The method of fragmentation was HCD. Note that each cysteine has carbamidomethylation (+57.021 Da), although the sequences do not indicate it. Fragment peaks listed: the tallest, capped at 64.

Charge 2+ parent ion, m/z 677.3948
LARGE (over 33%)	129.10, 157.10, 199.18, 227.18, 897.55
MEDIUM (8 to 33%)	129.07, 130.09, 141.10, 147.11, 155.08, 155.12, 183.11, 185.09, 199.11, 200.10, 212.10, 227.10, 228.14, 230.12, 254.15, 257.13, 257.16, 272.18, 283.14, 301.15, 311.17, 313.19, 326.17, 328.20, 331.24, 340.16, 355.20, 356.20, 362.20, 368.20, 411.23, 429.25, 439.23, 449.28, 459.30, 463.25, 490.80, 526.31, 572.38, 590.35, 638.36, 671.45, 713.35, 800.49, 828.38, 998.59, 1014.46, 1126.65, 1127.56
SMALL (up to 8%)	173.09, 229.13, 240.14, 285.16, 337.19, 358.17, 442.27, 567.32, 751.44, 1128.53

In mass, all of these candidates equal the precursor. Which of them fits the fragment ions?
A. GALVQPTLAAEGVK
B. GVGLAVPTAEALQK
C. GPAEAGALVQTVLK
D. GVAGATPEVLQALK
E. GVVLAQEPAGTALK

D - GVAGATPEVLQALK.

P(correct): 99%
Marked peaks: 147.11 y1 | 331.24 y3 | 459.30 y4 | 572.38 y5 | 671.45 y6 | 800.49 y7 | 897.55 y8 | 449.28 y8^2 | 998.59 y9 | 1126.65 y11 | 157.10 b2 | 228.14 b3 | 285.16 b4 | 356.20 b5 | 130.09 y1-NH3 | 442.27 y4-NH3 | 490.80 y9-H2O^2 | 526.31 y10-H2O^2 | 590.35 y12-H2O^2 | 439.23 b6-H2O | 129.10 a2 | 257.16 a4 | 328.20 a5 | 129.07 int(AG) | 155.08 int(AT-H2O) | 173.09 int(AT) | 199.11 int(TP) | 200.10 int(QA) | 212.10 int(GAT-H2O) | 227.10 int(PE) | 230.12 int(GAT) | 301.15 int(AGAT) | 313.19 int(LQA) | 326.17 int(PEV) | 567.32 int(PEVLQ) | 638.36 int(PEVLQA)